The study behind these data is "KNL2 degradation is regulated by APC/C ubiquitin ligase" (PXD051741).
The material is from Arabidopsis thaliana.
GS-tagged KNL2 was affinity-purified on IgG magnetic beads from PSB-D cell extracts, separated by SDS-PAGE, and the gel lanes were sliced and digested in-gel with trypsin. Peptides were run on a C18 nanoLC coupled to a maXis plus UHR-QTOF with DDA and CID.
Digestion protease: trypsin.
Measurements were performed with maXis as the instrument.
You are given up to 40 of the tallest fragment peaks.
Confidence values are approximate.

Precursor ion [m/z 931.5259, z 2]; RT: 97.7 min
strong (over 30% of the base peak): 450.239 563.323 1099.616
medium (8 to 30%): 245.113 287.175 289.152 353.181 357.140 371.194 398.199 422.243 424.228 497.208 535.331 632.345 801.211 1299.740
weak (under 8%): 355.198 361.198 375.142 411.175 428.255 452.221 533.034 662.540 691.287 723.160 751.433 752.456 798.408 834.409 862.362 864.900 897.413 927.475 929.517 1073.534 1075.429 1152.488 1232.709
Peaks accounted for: y_10 (1099.616), y_12 +SI (1299.740), b_2 +(+26.02)-LF (287.175), b_3 +Y (450.239), b_4 +L (563.323), b_5-H2O (632.345), a_3 (422.243), a_4 (535.331)
Leading candidate: (+26.02)-LFYLSIPPNIFVDAVK
Estimated confidence: about even, 40%
Precursor neutral mass: 1861.037 Da